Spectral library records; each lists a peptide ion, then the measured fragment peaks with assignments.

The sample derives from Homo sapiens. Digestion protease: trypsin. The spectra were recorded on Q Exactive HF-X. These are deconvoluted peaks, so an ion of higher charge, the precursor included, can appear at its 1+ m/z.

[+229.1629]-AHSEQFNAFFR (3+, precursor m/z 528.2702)
	101.071; 20 (immonium Q)
	102.055; 22 (immonium E)
	110.072; 75 (immonium H)
	112.087; 10 (immonium R-17)
	120.081; 82 (immonium F)
	136.076; 30
	158.093; 23 (y1-17)
	167.093; 12
	171.150; 7
	175.119; 58 (y1)
	183.113; 8
	187.072; 77
	205.640; 47
	214.601; 10
	219.637; 33 (b2^2+)
	225.124; 9
	230.171; 100 (whole tag)
	248.181; 8
	249.156; 8
	253.119; 9
	256.166; 14
	273.213; 13 (a1)
	286.141; 48
	301.208; 45 (b1)
	305.162; 18 (y2-17)
	322.188; 8 (y2)
	329.158; 9
	333.157; 12 (internal FNA)
	346.184; 17
	373.152; 8
	376.277; 42
	392.207; 7
	410.273; 16 (a2)
	415.278; 7
	417.222; 21
	438.268; 47 (b2)
	452.230; 7 (y3-17)
	469.258; 11 (y3)
	496.783; 15
	505.318; 15
	507.289; 31 (b3-18)
	516.290; 27
	525.300; 42 (b3)
	540.294; 19 (y4)
	576.358; 9
	594.302; 9
	608.338; 13
	615.359; 12
	626.348; 17 (a4)
	632.363; 8
	636.332; 16 (b4-18)
	650.373; 16
	654.341; 55 (b4)
	671.369; 11
	672.381; 81
	764.390; 7 (b5-18)
	771.450; 47
	775.370; 10
	802.410; 10
	883.453; 13
	969.449; 12
	1038.472; 17
	1056.482; 15
	1137.542; 7
Estimated confidence: near certain

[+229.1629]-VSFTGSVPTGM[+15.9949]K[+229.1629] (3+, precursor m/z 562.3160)
	102.055; 3
	104.053; 3 (immonium M)
	110.072; 100
	120.081; 8 (immonium F)
	136.076; 7
	143.118; 3
	158.093; 4
	171.113; 7
	175.119; 14
	199.108; 3
	209.104; 4
	214.225; 4
	229.130; 7
	230.171; 37 (whole tag)
	232.112; 10
	248.181; 3
	251.151; 3
	260.107; 4
	272.125; 3
	274.123; 5
	301.244; 5 (a1)
	315.260; 3
	329.240; 9 (b1)
	376.277; 18 (y1)
	402.247; 31
	416.272; 8 (b2)
	457.301; 20
	500.247; 4
	516.335; 13 (y3-64)
	517.274; 22
	523.311; 3 (y2)
	560.344; 6
	570.816; 5
	571.343; 3
	580.333; 6 (y3)
	588.338; 13
	616.343; 9
	617.383; 11 (y4-64)
	627.367; 5
	631.381; 4
	646.378; 3 (b4-18)
	659.376; 28
	664.389; 5 (b4)
	669.867; 3
	681.381; 6 (y4)
	685.502; 4
	687.380; 7
	714.436; 18 (y5-64)
	721.410; 12 (b5)
	768.438; 7
	778.435; 11 (y5)
	780.448; 10 (a6)
	790.432; 14 (b6-18)
	796.435; 36
	808.442; 18 (b6)
	824.439; 3
	909.520; 13
	943.600; 4
	978.541; 12
	1041.555; 12
	1069.551; 31
	1077.609; 5
	1168.620; 10
	1407.741; 3
Estimated confidence: near certain

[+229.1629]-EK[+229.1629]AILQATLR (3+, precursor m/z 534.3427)
	101.071; 7 (immonium Q)
	102.055; 6 (immonium E)
	110.071; 76
	112.087; 7 (immonium R-17)
	116.071; 6
	120.081; 18
	136.076; 23
	156.114; 5
	158.093; 12 (y1-17)
	173.150; 5
	175.119; 59 (y1)
	230.171; 75 (whole tag)
	238.156; 12
	248.181; 21
	271.177; 9 (y2-17)
	288.204; 36 (y2)
	301.208; 7
	331.216; 5 (a1)
	359.214; 7 (b1)
	376.277; 14
	436.803; 9
	439.158; 5
	448.277; 13
	450.800; 14 (b4^2+)
	583.345; 5
	587.373; 6
	589.296; 7
	611.340; 18
	615.367; 15
	630.386; 5
	682.378; 21
	685.502; 5
	688.477; 9 (a2)
	701.433; 5 (y6)
	702.436; 6
	716.472; 8 (b2)
	726.355; 6
	746.475; 5
	759.515; 12 (a3)
	787.509; 27 (b3)
	901.597; 21
	1003.559; 21
	1013.677; 28 (b5)
	1030.706; 5
	1103.675; 24
	1114.746; 7
	1142.740; 34
	1172.837; 6
	1200.831; 14
	1213.780; 16
	1243.814; 8
	1287.766; 18
	1291.791; 5
	1292.781; 9
	1296.813; 8
	1309.897; 21
	1313.822; 7 (b8)
	1337.890; 14
	1372.858; 7
	1438.939; 8
	1444.897; 100
	1466.933; 13
	1557.995; 6
	1602.021; 92
Estimated confidence: near certain

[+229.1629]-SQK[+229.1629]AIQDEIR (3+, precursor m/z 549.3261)
	101.071; 4 (immonium Q)
	102.055; 4 (immonium E)
	110.071; 5
	112.087; 4 (immonium R-17)
	115.087; 4
	116.071; 4
	156.114; 4
	158.093; 12 (y1-17)
	159.092; 4
	173.093; 7
	173.150; 5
	175.119; 49 (y1)
	176.160; 3
	186.153; 4
	188.160; 4
	214.448; 3
	214.459; 6
	230.171; 57 (whole tag)
	244.093; 3 (internal QD)
	270.146; 9
	271.177; 7 (y2-17)
	288.204; 71 (y2)
	317.203; 7 (b1)
	376.277; 8
	401.764; 14 (b3^2+)
	417.247; 29 (y3)
	445.262; 5 (b2)
	501.330; 4
	503.304; 6
	642.323; 4 (y5-18)
	660.331; 6 (y5)
	718.439; 5
	736.411; 5
	773.417; 4 (y6)
	774.526; 6 (a3)
	801.521; 3
	831.523; 4
	844.454; 7 (y7)
	845.562; 9 (a4)
	873.558; 30 (b4)
	958.647; 10 (a5)
	986.642; 16 (b5)
	1072.602; 7
	1074.611; 11
	1114.701; 15 (b6)
	1157.742; 4
	1201.640; 5
	1201.712; 4 (y8)
	1212.705; 4 (b7-17)
	1229.729; 77 (b7)
	1261.682; 3
	1313.689; 3
	1319.705; 4
	1330.777; 19 (a8)
	1331.716; 14
	1335.734; 9
	1337.729; 10
	1358.771; 30 (b8)
	1416.805; 11
	1473.829; 10
	1487.838; 27
	1490.848; 85
	1627.949; 5
	1645.967; 100 (precursor)
Estimated confidence: near certain

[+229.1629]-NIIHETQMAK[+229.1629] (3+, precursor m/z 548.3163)
	101.071; 6 (immonium Q)
	102.055; 9 (immonium E)
	110.072; 100 (immonium H)
	112.087; 4
	120.081; 9
	136.076; 7
	156.124; 5
	158.093; 6
	167.082; 4
	173.150; 7
	175.119; 28
	176.160; 5
	186.153; 5
	188.160; 6
	213.088; 5
	214.365; 4
	217.083; 4
	230.114; 4 (internal TQ)
	230.171; 94 (whole tag)
	239.114; 3 (internal HE-28)
	248.182; 6
	249.099; 4 (internal HE-18)
	267.110; 10 (internal HE)
	272.173; 7
	273.213; 6
	301.245; 3
	313.244; 5
	344.214; 24 (b1)
	376.277; 39 (y1)
	422.261; 7
	429.303; 19 (a2)
	447.314; 42 (y2)
	457.298; 69 (b2)
	460.264; 6 (b6-18^2+)
	516.809; 14
	542.389; 7 (a3)
	570.383; 87 (b3)
	578.354; 31 (y3)
	587.430; 4
	663.452; 5
	679.447; 5 (a4)
	689.385; 10 (y4-17)
	706.413; 7 (y4)
	707.442; 39 (b4)
	729.472; 13
	789.516; 34
	807.461; 10 (y5)
	808.490; 4 (a5)
	815.540; 5
	836.485; 21 (b5)
	869.563; 5
	904.544; 4
	920.525; 8
	937.532; 9 (b6)
	942.549; 3
	956.596; 6
	958.555; 3
	1030.612; 6
	1033.586; 12
	1048.583; 4
	1065.593; 3 (b7)
	1075.669; 4
	1580.906; 5
	1644.861; 5
Estimated confidence: near certain

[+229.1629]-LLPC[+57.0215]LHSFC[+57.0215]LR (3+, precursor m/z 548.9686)
	101.071; 7
	102.055; 4
	110.072; 98 (immonium H)
	112.087; 3 (immonium R-17)
	115.087; 11
	120.081; 21 (immonium F)
	133.043; 11 (immonium C(cam))
	136.076; 7
	143.118; 4
	158.093; 8 (y1-17)
	169.134; 5
	175.119; 36 (y1)
	183.150; 4
	207.113; 3
	214.289; 4
	225.099; 7 (internal HS)
	230.096; 4 (internal PC[+57.0215]-28)
	230.171; 44 (whole tag)
	246.128; 6
	248.182; 8
	251.148; 8
	258.092; 6 (internal PC[+57.0215])
	271.177; 5 (y2-17)
	288.204; 4 (y2)
	295.152; 4
	312.179; 4
	315.260; 9 (a1)
	343.255; 41 (b1)
	376.277; 11
	395.139; 7 (internal SFC[+57.0215])
	401.697; 3
	410.201; 3 (y6^2+)
	425.263; 3
	428.345; 8 (a2)
	431.208; 6 (y3-17)
	448.234; 4 (y3)
	456.340; 100 (b2)
	522.316; 27
	570.420; 7
	595.304; 14 (y4)
	622.414; 10
	682.336; 50 (y5)
	685.429; 15 (a4)
	713.424; 27 (b4)
	734.499; 4
	798.514; 8 (a5)
	802.374; 4 (y6-17)
	819.396; 10 (y6)
	820.398; 18
	826.507; 10 (b5)
	847.582; 8
	850.455; 6
	933.481; 4
	960.667; 5
	1063.635; 6
	1075.695; 99
	1092.510; 3 (y8)
	1118.738; 7
	1134.670; 4
	1146.732; 59
	1190.561; 3
	1217.807; 10
	1245.800; 25
	1344.868; 4
Estimated confidence: near certain